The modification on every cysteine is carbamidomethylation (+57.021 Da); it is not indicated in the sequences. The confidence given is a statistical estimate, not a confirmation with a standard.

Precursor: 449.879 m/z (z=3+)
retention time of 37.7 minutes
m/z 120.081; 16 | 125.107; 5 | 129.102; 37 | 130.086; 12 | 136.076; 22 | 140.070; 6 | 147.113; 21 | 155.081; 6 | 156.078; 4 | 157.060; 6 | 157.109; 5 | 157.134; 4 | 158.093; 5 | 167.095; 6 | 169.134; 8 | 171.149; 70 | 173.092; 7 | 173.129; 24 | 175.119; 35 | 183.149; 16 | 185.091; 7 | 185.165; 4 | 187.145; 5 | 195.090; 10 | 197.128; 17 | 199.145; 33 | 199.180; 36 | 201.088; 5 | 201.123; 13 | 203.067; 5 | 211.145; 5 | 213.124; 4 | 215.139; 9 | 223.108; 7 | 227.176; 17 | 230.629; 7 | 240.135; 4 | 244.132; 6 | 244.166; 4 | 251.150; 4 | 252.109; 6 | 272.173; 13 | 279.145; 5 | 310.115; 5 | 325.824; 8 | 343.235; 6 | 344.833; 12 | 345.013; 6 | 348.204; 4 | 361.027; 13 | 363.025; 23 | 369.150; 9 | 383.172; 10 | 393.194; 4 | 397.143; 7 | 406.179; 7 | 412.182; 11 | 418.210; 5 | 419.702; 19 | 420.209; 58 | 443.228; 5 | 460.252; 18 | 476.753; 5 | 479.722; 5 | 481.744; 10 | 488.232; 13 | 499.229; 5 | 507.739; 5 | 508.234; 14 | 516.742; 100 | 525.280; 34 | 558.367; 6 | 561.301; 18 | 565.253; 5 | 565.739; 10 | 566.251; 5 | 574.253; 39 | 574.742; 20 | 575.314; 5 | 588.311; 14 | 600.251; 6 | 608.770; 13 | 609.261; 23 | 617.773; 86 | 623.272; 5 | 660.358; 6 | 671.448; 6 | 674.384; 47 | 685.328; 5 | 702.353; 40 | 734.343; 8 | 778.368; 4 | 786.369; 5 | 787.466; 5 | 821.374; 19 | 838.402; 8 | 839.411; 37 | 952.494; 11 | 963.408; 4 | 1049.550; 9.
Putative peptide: LSDGHSCYRPR
ID confidence: confident
Modifications: only the fixed ones
Cleavages seen: 7 of 10
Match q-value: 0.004
Observed mass: 1346.615 Da
Termini: one end was not made by the enzyme
Peak identities: 175.12 [y1] | 272.17 [y2] | 838.40 [y6] | 419.70 [y6++] | 488.23 [y7++] | 516.74 [y8++] | 344.83 [y8+++] | 574.25 [y9++] | 383.17 [y9+++] | 617.77 [y10++] | 412.18 [y10+++] | 201.12 [b2] | 157.11 [y1-H2O] | 158.09 [y1-NH3] | 734.34 [y5-NH3] | 821.37 [y6-NH3] | 479.72 [y7-NH3++] | 507.74 [y8-H2O++] | 508.23 [y8-NH3++] | 565.25 [y9-H2O++] | 565.74 [y9-NH3++] | 608.77 [y10-H2O++] | 609.26 [y10-NH3++] | 173.13 [a2] | 310.12 [int(DGH)] | 397.14 [int(SDGH)] | 136.08 [immonium Y]

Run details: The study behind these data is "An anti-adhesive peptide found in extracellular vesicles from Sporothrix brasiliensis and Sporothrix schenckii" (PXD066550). The analysed material came from Sporothrix sp. The protease used was trypsin. Spectra from Orbitrap Exploris 480, fragmentation method HCD.